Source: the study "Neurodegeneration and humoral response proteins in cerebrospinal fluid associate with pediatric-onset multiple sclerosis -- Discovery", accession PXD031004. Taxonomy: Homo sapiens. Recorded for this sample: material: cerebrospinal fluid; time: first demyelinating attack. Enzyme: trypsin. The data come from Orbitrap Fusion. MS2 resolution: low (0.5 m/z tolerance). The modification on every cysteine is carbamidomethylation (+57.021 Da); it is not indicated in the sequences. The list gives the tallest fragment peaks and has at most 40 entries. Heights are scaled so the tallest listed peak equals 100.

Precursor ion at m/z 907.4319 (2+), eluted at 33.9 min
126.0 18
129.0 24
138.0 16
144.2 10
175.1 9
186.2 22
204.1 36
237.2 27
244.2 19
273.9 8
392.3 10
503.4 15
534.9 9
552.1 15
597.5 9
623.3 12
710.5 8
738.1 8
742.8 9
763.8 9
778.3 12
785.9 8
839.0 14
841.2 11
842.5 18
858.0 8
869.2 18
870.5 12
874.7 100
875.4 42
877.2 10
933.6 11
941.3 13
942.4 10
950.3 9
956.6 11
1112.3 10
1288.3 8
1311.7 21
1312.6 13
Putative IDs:
- KLCTPSMDTTGYGNLR, probability 0.90
Elemental formula: C75H124N22O26S2
Theoretical neutral mass: 1812.8499 Da
Explained intensity: 10%
Cleavages seen: 3 of 15
Protein match: Reelin (RELN, P78509)
Protein positions: 460-475
Order not fixed by the main ion series: K1-T4, P5-D8, T9-L15
Marked peaks:
mz,ion
175.1,y1 +R
1311.7,y12
503.4,b4
933.6,b8
1312.6,y12+i